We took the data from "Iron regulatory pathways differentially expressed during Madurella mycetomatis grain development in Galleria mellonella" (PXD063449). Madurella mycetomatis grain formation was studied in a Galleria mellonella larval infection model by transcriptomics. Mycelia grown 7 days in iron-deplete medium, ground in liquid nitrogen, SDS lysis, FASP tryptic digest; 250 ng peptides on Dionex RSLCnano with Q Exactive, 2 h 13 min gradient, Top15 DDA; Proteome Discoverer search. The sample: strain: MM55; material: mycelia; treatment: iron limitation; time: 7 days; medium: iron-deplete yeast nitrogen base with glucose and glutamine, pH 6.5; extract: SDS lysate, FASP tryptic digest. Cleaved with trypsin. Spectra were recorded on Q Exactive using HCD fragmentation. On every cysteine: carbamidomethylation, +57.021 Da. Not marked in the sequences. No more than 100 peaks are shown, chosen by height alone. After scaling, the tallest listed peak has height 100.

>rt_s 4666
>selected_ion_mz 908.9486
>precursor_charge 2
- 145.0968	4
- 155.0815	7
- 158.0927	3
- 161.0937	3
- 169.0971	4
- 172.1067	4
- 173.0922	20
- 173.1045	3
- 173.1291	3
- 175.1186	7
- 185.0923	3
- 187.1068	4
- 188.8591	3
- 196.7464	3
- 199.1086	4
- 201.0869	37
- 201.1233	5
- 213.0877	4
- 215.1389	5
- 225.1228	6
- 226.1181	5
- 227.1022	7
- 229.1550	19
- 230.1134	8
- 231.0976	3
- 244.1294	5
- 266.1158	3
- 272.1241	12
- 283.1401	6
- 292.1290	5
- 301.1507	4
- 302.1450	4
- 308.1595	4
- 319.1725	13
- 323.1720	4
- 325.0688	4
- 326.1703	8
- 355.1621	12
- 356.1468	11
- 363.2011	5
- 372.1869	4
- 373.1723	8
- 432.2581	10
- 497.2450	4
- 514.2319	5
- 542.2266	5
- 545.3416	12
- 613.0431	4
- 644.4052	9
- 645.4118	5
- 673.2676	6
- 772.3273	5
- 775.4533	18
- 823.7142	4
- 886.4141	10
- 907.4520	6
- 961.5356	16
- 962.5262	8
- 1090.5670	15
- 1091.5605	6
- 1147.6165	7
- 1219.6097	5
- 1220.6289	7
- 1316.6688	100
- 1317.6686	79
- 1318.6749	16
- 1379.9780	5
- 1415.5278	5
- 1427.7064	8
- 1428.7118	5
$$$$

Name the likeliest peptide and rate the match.
AEATQPEEWMVLISGR
Certainty: secure

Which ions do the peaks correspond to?
175.1186: y1 +R; 319.1725: y3 +SG; 432.2581: y4 +I; 545.3416: y5 +L; 644.4052: y6 +V; 775.4533: y7 +M; 961.5356: y8 +W; 1090.5670: y9 +E; 1219.6097: y10 +E; 1316.6688: y11 +P; 201.0869: b2 +AE; 272.1241: b3 +A; 373.1723: b4 +T; 158.0927: y1-NH3; 302.1450: y3-NH3; 1427.7064: y12-NH3; 355.1621: b4-H2O; 173.0922: a2; 244.1294: a3; 173.1291: internal IS-CO; 199.1086: internal PE-CO; 201.1233: internal IS; 226.1181: internal QP; 227.1022: internal PE; 230.1134: internal TQ; 283.1401: internal ATQ-H2O; 301.1507: internal ATQ; 356.1468: internal PEE; 542.2266: internal PEEW; 673.2676: internal PEEWM; 645.4118: y6 13C; 1317.6686: y11 13C; 1318.6749: y11 13C2; 1428.7118: y12-NH3 13C

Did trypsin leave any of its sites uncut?
It has none.

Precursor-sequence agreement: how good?
theoretical_mz=908.9485; error=+0.1 ppm.

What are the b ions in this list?
b2, b3 and b4.